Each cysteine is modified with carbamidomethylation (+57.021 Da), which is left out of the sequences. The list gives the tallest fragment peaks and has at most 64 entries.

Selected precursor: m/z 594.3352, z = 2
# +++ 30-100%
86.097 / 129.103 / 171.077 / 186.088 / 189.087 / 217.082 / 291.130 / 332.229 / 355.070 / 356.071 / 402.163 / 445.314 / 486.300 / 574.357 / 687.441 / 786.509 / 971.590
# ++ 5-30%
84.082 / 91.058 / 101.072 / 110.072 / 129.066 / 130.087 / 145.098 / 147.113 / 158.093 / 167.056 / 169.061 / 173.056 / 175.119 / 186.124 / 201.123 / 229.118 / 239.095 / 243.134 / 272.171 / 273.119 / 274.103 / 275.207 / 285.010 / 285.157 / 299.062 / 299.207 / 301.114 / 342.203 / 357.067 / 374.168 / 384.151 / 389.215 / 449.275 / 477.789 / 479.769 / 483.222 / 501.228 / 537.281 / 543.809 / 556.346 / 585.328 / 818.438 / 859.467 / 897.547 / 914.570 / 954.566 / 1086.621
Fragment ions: 84.082 -> imm K-NH3; 86.097 -> imm L/I; 101.072 -> imm Q; 129.103 -> y1-H2O; 130.087 -> y1-NH3; 147.113 -> y1; 158.093 -> internal-GQ-CO; 173.056 -> internal-DG; 186.088 -> internal-GQ; 186.124 -> internal-GK; 189.087 -> a2; 217.082 -> b2; 243.134 -> internal-IE; 274.103 -> b3; 275.207 -> y2; 285.157 -> internal-GQV; 299.207 -> internal-LGK; 301.114 -> internal-DGQ; 332.229 -> y3; 342.203 -> internal-VIE; 374.168 -> a4; 384.151 -> b4-H2O; 402.163 -> b4; 445.314 -> y4; 449.275 -> y8-NH3++; 477.789 -> y9-NH3++; 483.222 -> b5-H2O; 486.300 -> y9++; 501.228 -> b5; 543.809 -> y10++; 556.346 -> y5-H2O; 574.357 -> y5; 585.328 -> p-H2O++; 687.441 -> y6; 786.509 -> y7; 897.547 -> y8-NH3; 914.570 -> y8; 954.566 -> y9-NH3; 971.590 -> y9; 1086.621 -> y10
Peptide call: TDGQVIELGKK [secure]
Molecular formula: C51H90N14O18
Calculated monoisotopic mass: 1186.6558 Da
Precursor error: +0.1 ppm
Backbone bonds with an ion: 10 of 10
Precursor neutral mass: 1186.656 Da

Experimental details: The sample material stems from Frankia alni ACN14a. Sample conditions: strain: ACN14a. The sample was digested using trypsin. Which instrument? Q Exactive.